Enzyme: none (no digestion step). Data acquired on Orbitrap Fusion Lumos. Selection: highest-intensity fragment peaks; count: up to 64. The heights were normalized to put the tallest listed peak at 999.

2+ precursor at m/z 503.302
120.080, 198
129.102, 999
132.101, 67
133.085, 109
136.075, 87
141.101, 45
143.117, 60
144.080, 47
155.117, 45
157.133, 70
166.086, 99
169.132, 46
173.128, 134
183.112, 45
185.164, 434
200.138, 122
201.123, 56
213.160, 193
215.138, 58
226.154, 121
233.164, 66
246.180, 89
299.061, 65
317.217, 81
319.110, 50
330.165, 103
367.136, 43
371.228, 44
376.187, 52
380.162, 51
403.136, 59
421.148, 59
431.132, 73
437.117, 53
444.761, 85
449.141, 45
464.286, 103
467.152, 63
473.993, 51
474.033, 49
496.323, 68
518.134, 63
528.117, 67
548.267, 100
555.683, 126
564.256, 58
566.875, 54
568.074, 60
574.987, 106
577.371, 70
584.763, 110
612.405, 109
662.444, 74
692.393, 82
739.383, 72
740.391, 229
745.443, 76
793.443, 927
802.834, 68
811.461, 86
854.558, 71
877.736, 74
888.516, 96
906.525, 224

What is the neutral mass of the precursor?
1004.589 Da, found by subtracting 1.00728 from the m/z and multiplying the difference by 2.

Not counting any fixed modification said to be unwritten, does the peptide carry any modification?
Modifications to report: none.

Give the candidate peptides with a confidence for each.
VLTDIFAKV (very strong)

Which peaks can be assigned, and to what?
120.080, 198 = F immonium
129.102, 999 = ?
132.101, 67 = ?
133.085, 109 = ?
136.075, 87 = ?
141.101, 45 = ?
143.117, 60 = ?
144.080, 47 = ?
155.117, 45 = ?
157.133, 70 = ?
166.086, 99 = ?
169.132, 46 = ?
173.128, 134 = ?
183.112, 45 = ?
185.164, 434 = a2
200.138, 122 = ?
201.123, 56 = ?
213.160, 193 = b2
215.138, 58 = ?
226.154, 121 = ?
233.164, 66 = ?
246.180, 89 = y2
299.061, 65 = ?
317.217, 81 = y3
319.110, 50 = ?
330.165, 103 = int. LTD
367.136, 43 = ?
371.228, 44 = ?
376.187, 52 = int. DIF
380.162, 51 = ?
403.136, 59 = ?
421.148, 59 = ?
431.132, 73 = ?
437.117, 53 = ?
444.761, 85 = b8^2
449.141, 45 = ?
464.286, 103 = y4
467.152, 63 = ?
473.993, 51 = ?
474.033, 49 = ?
496.323, 68 = ?
518.134, 63 = ?
528.117, 67 = ?
548.267, 100 = ?
555.683, 126 = ?
564.256, 58 = ?
566.875, 54 = ?
568.074, 60 = ?
574.987, 106 = ?
577.371, 70 = y5
584.763, 110 = ?
612.405, 109 = ?
662.444, 74 = ?
692.393, 82 = y6
739.383, 72 = ?
740.391, 229 = ?
745.443, 76 = ?
793.443, 927 = y7
802.834, 68 = ?
811.461, 86 = ?
854.558, 71 = ?
877.736, 74 = ?
888.516, 96 = b8
906.525, 224 = y8

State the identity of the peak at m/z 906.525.
m/z 906.525 is y8: the last 8 residues (LTDIFAKV), charge 1+.